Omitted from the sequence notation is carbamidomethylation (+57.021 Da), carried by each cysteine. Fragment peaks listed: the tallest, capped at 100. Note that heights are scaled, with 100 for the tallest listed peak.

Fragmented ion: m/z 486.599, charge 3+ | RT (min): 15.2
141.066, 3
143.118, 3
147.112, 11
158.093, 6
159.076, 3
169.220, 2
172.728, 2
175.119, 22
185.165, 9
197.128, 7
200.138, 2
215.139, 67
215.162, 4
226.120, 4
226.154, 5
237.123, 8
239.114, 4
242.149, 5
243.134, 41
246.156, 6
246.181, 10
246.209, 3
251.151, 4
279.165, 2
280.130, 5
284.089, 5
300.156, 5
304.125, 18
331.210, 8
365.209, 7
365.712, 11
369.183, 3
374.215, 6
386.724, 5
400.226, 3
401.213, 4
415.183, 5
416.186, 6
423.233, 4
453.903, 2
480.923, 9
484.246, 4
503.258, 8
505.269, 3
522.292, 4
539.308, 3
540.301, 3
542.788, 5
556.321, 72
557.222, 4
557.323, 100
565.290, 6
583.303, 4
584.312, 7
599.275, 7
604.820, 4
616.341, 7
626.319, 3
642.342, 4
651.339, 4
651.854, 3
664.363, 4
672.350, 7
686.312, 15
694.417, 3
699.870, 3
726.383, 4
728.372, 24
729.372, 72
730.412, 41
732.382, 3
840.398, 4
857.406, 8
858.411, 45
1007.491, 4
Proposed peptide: RELTGERLEQAR
Est. probability: 0.90
Modified residues: none | Chemical formula: C59H104N22O21 | Cleavages seen: 7 of 11 | Protein: Pro-opiomelanocortin (POMC, P01190) | Residues: 172-183 | Species: Bos taurus | Residues the ladder does not order: E2-E6
Annotated peaks:
y1: 175.119
p-NH3³⁺: 480.923
y4: 503.258
y5: 616.341
y3: 374.215
y1-NH3: 158.093
y2: 246.156
y6²⁺: 386.724
b9²⁺: 542.788
y5-NH3²⁺: 300.156
y11²⁺: 651.339
b11²⁺: 642.342

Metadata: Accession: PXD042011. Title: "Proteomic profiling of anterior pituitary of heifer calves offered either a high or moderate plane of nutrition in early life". The sample was taken from Bos taurus. Frozen pituitary tissue was bead-homogenised and the protein extracted, then digested with the PreOmics iST kit. Label-free LC-MS/MS used an M-Class UPLC coupled to a Q Exactive HF-X in random order. Proteins were quantified with MaxQuant. The sample: material: anterior pituitary; time: 21 weeks of age. Enzymatic digestion was performed using trypsin. Fragmentation type: HCD.